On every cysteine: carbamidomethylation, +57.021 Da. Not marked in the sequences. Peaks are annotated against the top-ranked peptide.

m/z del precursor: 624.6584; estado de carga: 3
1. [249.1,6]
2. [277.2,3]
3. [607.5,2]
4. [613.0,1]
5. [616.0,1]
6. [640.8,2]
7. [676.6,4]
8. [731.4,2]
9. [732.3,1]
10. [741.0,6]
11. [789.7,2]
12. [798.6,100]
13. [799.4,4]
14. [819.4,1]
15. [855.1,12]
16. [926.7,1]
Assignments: {"676.6": "y11^2+", "741.0": "y12^2+", "798.6": "y13^2+", "855.1": "y14^2+", "277.2": "b2", "249.1": "a2"}
Candidates:
1. YLDEALEEYINDLK[Label:13C(6)15N(2)]K[Label:13C(6)15N(2)], probability 90%
Modifications: a heavy SILAC label on K14 and a heavy SILAC label on K15 | Monoisotopic mass: 1870.9535 Da | Precursor mass error: -0.1 ppm | Intensity explained: 89% | Backbone bonds with an ion: 4 of 14 | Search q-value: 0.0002 | Protein match: Lipoteichoic acid synthase (ltaS, Q99VQ4)

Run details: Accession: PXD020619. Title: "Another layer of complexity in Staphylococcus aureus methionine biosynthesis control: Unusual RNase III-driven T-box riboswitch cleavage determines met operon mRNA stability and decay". The sample was taken from Staphylococcus aureus subsp. aureus str. Newman. Glass-bead lysis, TCEP reduction, iodoacetamide alkylation, tryptic in-solution digest, C18 ZipTip desalting; nanoLC (20 cm C18, 180 min acetonitrile gradient) on Orbitrap Elite/Velos Pro, full scan at 60,000 resolution, top-20 CID MS/MS in ion trap. The sample: strain: Newman; material: cells; medium: chemically defined medium without methionine; treatment: methionine addition after methionine deprivation; dose: 10 mM methionine. Digestion protease: trypsin. Fragment m/z values are accurate only to about 0.5.